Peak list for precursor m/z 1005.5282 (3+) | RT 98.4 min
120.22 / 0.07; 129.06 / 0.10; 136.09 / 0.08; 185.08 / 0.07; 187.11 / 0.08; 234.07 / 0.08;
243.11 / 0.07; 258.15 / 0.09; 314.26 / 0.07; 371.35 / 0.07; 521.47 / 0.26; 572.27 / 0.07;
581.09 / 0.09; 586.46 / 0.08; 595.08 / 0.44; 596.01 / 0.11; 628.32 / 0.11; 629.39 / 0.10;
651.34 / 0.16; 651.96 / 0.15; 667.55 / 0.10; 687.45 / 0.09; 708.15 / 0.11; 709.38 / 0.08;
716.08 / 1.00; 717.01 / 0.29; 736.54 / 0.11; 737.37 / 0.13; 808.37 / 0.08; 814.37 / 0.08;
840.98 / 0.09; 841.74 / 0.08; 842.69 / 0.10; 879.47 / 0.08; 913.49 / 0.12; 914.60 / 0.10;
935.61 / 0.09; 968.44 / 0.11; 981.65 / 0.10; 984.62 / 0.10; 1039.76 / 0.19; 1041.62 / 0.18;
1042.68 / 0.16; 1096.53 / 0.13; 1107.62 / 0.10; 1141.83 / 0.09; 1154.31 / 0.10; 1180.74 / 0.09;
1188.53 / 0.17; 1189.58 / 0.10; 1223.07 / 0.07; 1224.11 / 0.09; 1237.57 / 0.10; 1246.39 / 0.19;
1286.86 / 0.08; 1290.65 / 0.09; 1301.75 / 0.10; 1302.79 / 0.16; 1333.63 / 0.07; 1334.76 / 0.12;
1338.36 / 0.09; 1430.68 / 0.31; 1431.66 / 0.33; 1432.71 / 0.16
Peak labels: {"234.07": "y2 +SK", "935.61": "y8", "1333.63": "y12", "667.55": "y12^2", "1430.68": "y13 +P", "716.08": "y13^2", "243.11": "b4^2", "814.37": "b7 +EEA", "913.49": "b8 +V", "1041.62": "b9 +Q", "521.47": "b9^2", "1188.53": "b10 +F", "595.08": "b10^2", "1301.75": "b11 +L", "651.34": "b11^2", "708.15": "b12^2 +L", "736.54": "b13^2 +G", "129.06": "y1-18", "1334.76": "y24-18^2", "120.22": "imm(F)", "1189.58": "b10+i", "1431.66": "y13+i"}
Candidate sequences:
- NLTREEAVQFLLGLPPGEDMELVTQSK [0.90]
Modifications: none | Theoretical neutral mass: 3013.5430 Da | Error: +6.5 ppm | Bond coverage: 12 of 26 | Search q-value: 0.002 | Order not shown by the fragments: N1-R4, E5-A7, P16-D19, M20-Q25, S26-K27

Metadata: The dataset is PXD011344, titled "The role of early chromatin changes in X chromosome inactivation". Sample: Mus musculus. The sample: strain: TX1072 female embryonic stem cell line or derived clone; material: embryonic stem cell nuclear extract; extract: anti-FLAG immunoprecipitation, on-bead digest. The enzyme used for digestion was trypsin. Instrument = Orbitrap Fusion; fragmentation = HCD. Fragment tolerance: 0.5 m/z.